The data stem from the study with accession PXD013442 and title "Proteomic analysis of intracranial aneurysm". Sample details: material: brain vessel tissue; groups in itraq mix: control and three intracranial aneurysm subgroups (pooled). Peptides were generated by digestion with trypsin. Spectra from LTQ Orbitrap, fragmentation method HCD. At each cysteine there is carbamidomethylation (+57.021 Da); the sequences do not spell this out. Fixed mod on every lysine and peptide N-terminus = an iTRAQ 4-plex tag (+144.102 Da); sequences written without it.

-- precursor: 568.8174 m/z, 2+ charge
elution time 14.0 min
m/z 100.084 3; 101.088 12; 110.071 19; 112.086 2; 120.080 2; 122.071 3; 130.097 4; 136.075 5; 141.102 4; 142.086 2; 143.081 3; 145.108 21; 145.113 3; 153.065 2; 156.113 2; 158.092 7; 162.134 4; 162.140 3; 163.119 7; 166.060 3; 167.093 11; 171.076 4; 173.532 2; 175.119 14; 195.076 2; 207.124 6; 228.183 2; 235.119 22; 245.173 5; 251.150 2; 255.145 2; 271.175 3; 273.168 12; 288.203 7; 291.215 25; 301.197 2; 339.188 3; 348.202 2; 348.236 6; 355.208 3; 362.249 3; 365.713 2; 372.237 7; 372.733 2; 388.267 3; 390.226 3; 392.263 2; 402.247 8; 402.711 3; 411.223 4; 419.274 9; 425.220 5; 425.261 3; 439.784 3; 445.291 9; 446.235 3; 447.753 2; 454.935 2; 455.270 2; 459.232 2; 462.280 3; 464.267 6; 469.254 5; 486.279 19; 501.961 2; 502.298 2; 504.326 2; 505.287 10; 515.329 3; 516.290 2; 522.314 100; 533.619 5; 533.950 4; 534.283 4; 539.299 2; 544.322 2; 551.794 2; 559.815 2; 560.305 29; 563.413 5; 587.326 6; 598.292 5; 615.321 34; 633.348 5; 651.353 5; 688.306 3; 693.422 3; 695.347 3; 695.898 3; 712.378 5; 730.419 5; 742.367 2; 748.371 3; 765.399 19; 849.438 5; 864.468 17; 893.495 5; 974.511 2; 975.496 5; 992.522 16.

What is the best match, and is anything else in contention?
1. QVNEPHIR | near certain, 99%

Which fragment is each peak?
[(110.071, "imm H"), (112.086, "imm R-NH3"), (145.108, "whole tag"), (158.092, "y1-NH3"), (175.119, "y1"), (207.124, "int(PH-CO)"), (235.119, "int(PH)"), (245.173, "a1"), (251.150, "int(HI)"), (271.175, "y2-NH3"), (273.168, "b1"), (288.203, "y2"), (348.202, "int(PHI)"), (355.208, "b2-NH3"), (372.237, "b2"), (425.220, "b6++"), (425.261, "y3"), (469.254, "b3-NH3"), (486.279, "b3"), (505.287, "y4-NH3"), (522.314, "y4"), (559.815, "precursor-H2O++"), (560.305, "precursor-NH3++"), (587.326, "a4"), (598.292, "b4-NH3"), (615.321, "b4"), (633.348, "y5-H2O"), (651.353, "y5"), (695.347, "b5-NH3"), (712.378, "b5"), (748.371, "y6-NH3"), (765.399, "y6"), (849.438, "b6"), (864.468, "y7")]